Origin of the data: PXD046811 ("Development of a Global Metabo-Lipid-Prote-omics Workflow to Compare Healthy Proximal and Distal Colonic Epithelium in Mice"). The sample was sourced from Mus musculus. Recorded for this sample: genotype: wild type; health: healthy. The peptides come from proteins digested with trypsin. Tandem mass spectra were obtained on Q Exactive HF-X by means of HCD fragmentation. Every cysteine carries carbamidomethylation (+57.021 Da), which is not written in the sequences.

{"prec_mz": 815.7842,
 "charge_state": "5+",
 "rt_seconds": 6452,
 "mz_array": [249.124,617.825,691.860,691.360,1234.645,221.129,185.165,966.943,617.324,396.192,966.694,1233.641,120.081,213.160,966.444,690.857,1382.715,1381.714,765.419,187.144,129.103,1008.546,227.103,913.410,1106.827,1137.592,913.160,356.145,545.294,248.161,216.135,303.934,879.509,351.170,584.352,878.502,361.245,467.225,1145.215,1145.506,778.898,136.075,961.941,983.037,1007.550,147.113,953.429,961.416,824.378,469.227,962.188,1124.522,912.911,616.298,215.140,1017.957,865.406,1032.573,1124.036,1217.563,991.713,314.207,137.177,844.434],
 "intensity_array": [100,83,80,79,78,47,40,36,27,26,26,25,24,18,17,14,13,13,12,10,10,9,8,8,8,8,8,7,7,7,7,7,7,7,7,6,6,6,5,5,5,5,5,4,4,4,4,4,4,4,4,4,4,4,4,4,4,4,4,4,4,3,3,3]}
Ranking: {"LVTISKDPYEACDGAHALVICTEWDMFKELDYER": "probable, 90%"}
PTMs: only the fixed ones
Formula: C180H272N44O58S3
From protein: UDP-glucose 6-dehydrogenase (Ugdh, O70475)
Location: 394-427
Species: Mus musculus
Observed mass: 4073.885 Da
Residues whose order the peaks leave open: L1-V2, I4-D7, P8-A11, C12-A17, L18-V19, C21-K28, E29-D31, Y32-R34
Fragment matches: a2 at 185.17; imm F at 120.08; b2 at 213.16; y27^3+ at 1106.83; y3 at 467.23; imm Y at 136.08; y23^3+ at 953.43; y14^2+ at 961.42; y6 at 824.38; y15^2+ at 1017.96; y17^2+ at 1124.04; b3 at 314.21
Probable second peptide in the scan: TFFPEEISSMVLTK (2+, m/z 814.92): y1 at 147.11; y2 at 248.16; b2 at 249.12; y3 at 361.25; b3 at 396.19; y7 at 765.42; y8 at 878.50; y9 at 1007.55; y11 at 1233.64